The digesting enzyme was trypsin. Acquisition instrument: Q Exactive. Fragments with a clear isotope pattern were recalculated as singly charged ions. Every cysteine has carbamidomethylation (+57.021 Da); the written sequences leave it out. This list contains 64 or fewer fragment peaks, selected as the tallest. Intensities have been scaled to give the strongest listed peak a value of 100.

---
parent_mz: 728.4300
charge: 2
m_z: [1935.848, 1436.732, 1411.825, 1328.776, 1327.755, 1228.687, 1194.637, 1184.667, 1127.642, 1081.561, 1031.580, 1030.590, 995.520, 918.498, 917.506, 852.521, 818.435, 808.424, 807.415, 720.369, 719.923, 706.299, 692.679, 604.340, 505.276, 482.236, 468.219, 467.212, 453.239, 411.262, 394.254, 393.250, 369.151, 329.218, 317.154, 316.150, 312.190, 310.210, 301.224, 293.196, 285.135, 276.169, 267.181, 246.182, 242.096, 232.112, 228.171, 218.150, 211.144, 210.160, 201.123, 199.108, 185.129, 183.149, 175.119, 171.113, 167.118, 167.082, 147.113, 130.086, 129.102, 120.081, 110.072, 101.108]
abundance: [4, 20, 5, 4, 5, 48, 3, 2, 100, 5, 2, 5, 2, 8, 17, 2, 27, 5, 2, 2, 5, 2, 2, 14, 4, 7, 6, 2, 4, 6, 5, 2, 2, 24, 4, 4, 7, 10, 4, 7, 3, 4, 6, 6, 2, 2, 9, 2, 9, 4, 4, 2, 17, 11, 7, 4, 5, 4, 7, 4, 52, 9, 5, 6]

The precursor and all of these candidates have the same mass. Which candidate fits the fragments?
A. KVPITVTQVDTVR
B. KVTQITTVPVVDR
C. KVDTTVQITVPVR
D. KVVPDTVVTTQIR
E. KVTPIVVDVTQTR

Answer: E

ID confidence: 0.99
Explained peaks:
m/z 101.11: a1
m/z 171.11: int TP-CO
m/z 175.12: y1
m/z 199.11: int TP
m/z 201.12: int VT
m/z 210.16: b2-H2O
m/z 211.14: b2-NH3
m/z 228.17: b2
m/z 276.17: y2
m/z 301.22: a3
m/z 310.21: int PIV
m/z 312.19: b3-NH3
m/z 316.15: int DVT
m/z 329.22: b3
m/z 411.26: int VTPI
m/z 505.28: y4
m/z 604.34: y5
m/z 719.92: p-NH3++
m/z 818.44: y7
m/z 852.52: b8
m/z 917.51: y8
m/z 1030.59: y9
m/z 1127.64: y10
m/z 1228.69: y11
m/z 1327.76: y12